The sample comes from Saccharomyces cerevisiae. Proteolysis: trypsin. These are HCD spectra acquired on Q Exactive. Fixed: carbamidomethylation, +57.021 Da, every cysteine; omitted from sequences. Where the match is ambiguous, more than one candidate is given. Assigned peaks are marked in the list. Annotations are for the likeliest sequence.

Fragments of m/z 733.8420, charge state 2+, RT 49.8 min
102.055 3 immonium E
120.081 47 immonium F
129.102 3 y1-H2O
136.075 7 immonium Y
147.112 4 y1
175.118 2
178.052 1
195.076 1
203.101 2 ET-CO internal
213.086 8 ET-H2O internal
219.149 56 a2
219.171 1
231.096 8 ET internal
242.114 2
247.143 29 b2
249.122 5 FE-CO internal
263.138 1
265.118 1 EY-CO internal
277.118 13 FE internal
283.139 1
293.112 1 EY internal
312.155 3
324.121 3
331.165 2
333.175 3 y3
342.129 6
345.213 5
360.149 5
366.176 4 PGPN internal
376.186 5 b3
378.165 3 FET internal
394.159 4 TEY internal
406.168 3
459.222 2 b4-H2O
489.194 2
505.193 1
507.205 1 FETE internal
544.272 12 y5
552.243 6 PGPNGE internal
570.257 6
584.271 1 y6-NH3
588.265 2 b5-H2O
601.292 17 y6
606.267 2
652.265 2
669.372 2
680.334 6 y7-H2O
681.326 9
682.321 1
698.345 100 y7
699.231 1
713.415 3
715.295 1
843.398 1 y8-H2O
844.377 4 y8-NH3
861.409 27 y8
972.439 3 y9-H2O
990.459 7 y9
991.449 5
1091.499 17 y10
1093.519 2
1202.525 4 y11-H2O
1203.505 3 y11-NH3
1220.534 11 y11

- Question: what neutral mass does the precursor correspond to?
  The value is 1465.669 Da, the product of (m/z − 1.00728) and 2.

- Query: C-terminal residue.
  Lysine (K)

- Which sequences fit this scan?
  {"VFETEYPGPNGEK": 0.99}

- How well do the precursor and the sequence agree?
  The m/z should be 733.8435 in theory, so the error is -2.1 ppm.

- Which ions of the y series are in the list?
  y1, y3, y5, y6, y7, y8, y9, y10 and y11.